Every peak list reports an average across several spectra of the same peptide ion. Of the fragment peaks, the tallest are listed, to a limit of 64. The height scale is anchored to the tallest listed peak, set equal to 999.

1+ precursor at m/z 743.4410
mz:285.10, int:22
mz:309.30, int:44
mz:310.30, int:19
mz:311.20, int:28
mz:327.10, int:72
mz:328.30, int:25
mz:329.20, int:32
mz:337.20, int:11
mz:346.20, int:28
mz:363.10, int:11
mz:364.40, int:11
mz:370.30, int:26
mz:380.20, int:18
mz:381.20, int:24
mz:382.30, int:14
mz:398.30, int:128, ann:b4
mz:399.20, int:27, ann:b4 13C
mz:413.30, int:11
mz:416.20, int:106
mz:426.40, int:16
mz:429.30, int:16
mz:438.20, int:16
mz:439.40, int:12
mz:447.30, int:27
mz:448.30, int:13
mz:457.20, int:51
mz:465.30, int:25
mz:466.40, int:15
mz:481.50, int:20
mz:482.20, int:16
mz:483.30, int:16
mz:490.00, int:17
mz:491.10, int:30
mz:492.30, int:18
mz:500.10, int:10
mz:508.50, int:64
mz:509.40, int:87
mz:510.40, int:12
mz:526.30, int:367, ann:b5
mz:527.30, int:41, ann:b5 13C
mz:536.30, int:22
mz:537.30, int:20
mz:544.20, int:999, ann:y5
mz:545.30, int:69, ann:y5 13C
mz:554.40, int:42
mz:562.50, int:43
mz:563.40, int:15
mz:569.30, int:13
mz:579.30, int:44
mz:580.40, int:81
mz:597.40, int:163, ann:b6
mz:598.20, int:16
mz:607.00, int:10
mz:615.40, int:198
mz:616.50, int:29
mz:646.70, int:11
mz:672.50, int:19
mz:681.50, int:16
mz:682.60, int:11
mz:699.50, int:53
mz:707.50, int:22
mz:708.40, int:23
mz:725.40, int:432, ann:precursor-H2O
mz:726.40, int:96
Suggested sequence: AKPTQAK
ID confidence: confident
Share of listed intensity explained: 56%
From protein: Large ribosomal subunit protein uL1 (rplA, P0A7L0)
Position in protein: 199-205
Organism: Escherichia coli

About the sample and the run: Organism: Escherichia coli. How were the ions fragmented? By CID. MS2 resolution: low (0.5 m/z tolerance).